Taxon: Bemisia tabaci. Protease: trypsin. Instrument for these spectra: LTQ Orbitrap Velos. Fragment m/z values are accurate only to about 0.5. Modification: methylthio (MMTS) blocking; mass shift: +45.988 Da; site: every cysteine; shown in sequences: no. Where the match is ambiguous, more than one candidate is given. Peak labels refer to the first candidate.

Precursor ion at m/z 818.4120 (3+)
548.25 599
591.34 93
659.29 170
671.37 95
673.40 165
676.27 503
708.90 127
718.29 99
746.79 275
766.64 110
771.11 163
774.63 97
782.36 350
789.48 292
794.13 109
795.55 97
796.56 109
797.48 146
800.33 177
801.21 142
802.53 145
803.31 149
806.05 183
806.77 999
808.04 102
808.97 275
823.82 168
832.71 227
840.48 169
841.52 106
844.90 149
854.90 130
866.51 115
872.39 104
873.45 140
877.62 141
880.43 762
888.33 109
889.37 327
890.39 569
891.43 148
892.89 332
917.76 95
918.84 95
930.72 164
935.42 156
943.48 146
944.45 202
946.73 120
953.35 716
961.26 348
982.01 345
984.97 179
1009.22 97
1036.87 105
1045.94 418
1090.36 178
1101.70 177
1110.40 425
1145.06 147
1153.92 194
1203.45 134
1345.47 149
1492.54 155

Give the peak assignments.
y5 (548.25) | y6 (676.27) | y7 (789.48) | y8 (890.39) | b6 (591.34) | b11 (1203.45) | b13 (1345.47) | b13^2 (673.40) | b15^2 (782.36) | b17^2 (889.37) | b18^2 (953.35) | b19^2 (982.01) | b20^2 (1045.94) | b21^2 (1110.40) | b22^2 (1153.92) | y6-NH3 (659.29) | y8-H2O (872.39) | y8-NH3 (873.45) | b17-H2O^2 (880.43) | b22-H2O^2 (1145.06) | y14^2 or b14^2 (746.79) | y9-H2O or b9-H2O (943.48) | y9 or b9 (961.26) | b14 or y14 (1492.54) | y8 isotope (891.43)

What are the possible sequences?
MTDAATLEKLEAAFATLQGQESK (prob. 99%)

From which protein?
arginine kinase (BEMITA_LOCUS9986, A0A9P0CE32), residues 202 to 224; the same sequence is also encoded elsewhere (other genes: 1).

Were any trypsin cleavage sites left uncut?
Uncut after K9; total 1.

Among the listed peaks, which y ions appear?
y5, y6, y7 and y8.